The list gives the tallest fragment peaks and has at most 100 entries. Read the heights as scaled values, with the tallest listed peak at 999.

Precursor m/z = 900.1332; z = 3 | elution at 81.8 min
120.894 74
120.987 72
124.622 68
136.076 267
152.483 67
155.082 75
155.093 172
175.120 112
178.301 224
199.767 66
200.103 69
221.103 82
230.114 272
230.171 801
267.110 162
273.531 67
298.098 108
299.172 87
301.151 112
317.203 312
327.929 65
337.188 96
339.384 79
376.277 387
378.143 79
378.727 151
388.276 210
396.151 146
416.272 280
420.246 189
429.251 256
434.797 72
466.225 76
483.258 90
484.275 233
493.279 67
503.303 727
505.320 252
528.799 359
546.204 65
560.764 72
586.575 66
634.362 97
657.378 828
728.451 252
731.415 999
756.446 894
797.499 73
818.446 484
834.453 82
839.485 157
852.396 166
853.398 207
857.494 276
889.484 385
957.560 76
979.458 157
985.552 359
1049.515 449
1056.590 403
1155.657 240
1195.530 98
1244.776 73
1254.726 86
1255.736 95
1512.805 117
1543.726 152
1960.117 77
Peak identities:
155.082	PG internal
200.103	QA internal
230.114	TQ internal
230.171	cleaved tag
267.110	EH internal
298.098	HC[Carbamidomethyl] internal
299.172	QAV internal
301.151	TQA internal
317.203	b1
376.277	y1
378.143	EEH-H2O internal
388.276	a2
396.151	EEH internal
416.272	b2
483.258	PGVTQ internal
503.303	b3
505.320	y2
634.362	y3
657.378	b5
728.451	a6
731.415	y4
756.446	b6
818.446	y5
839.485	b7-H2O
857.494	b7
889.484	y6
957.560	a8
985.552	b8
1049.515	y7
1056.590	b9
1155.657	b10
1254.726	b11
1255.736	b11 13C
1512.805	b13
1543.726	y11
Sequences that fit:
1. [TMT6plex]-SVSPGVTQAVVEEHC[Carbamidomethyl]ASPEEK[TMT6plex] (very strong, 99%)
PTMs: a TMT 6/10/11-plex tag on the N-terminus, carbamidomethylation on C15 and a TMT 6/10/11-plex tag on K21
Calculated mass: 2697.3685 Da
Bonds covered: 18 of 20
Protein's organism: Mus musculus
Observed mass: 2697.378 Da
Order not shown by the fragments: P4-G5

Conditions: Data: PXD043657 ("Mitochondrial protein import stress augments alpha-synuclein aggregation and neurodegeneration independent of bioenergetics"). This sample is of Mus musculus origin. Experimental condition: material: spinal cord, Triton X-100 insoluble fraction; extract: 0.5% Triton X-100 insoluble fraction. The proteins were cleaved with trypsin. Run on Orbitrap Fusion Lumos.